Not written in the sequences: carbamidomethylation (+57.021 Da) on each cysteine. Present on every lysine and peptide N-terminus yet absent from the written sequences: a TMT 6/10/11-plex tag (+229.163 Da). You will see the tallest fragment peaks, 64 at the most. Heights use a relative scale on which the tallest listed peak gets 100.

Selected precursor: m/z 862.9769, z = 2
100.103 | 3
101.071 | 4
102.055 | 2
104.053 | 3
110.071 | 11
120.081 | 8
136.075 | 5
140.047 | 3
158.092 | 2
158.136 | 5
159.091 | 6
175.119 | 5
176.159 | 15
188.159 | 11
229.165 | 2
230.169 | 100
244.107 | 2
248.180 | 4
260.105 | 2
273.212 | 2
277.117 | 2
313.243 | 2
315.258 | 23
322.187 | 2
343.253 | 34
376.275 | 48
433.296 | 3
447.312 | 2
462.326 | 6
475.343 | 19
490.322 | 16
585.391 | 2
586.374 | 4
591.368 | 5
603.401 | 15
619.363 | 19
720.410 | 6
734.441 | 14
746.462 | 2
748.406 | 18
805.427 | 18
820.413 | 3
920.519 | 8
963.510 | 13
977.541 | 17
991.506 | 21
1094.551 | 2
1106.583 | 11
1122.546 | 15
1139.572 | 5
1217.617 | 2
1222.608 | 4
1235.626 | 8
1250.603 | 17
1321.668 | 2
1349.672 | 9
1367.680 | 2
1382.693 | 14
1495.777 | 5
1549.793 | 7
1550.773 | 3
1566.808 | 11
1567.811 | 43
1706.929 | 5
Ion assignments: 376.28 [y1+ +K], 475.34 [y2+ +V], 603.40 [y3+ +Q], 734.44 [y4+ +M], 920.52 [y5+ +W], 977.54 [y6+ +G], 1106.58 [y7+ +E], 1235.63 [y8+ +E], 1382.69 [y9+ +F], 343.25 [b1+ +L], 490.32 [b2+ +F], 619.36 [b3+ +E], 748.41 [b4+ +E], 805.43 [b5+ +G], 991.51 [b6+ +W], 1122.55 [b7+ +M], 1250.60 [b8+ +Q], 1349.67 [b9+ +V], 585.39 [y3-H2O+], 586.37 [y3-NH3+], 1217.62 [y8-H2O+], 315.26 [a1+], 462.33 [a2+], 591.37 [a3+], 720.41 [a4+], 963.51 [a6+], 1094.55 [a7+], 1222.61 [a8+], 244.11 [internal GW], 260.11 [internal MQ], 277.12 [internal FE], 101.07 [immonium Q], 102.06 [immonium E], 104.05 [immonium M], 120.08 [immonium F], 159.09 [immonium W], 230.17 [cleaved tag]
Sequence: LFEEGWMQVK
Reliability: firm, 99%
Other possibilities: none found
Elemental formula: C75[13C]8H127N15[15N]2O20S
Explained intensity: 76%
Protein match: NADP-dependent oxidoreductase domain-containing protein (NEMVEDRAFT_v1g166341, A7S4K0)
Protein positions: 307-316
Neutral mass: 1723.939 Da

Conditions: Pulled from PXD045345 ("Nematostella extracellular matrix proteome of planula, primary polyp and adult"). This one is from Nematostella vectensis. Experimental condition: material: decellularized mesoglea (extracellular matrix). Digestion: trypsin. Instrument used: Q Exactive.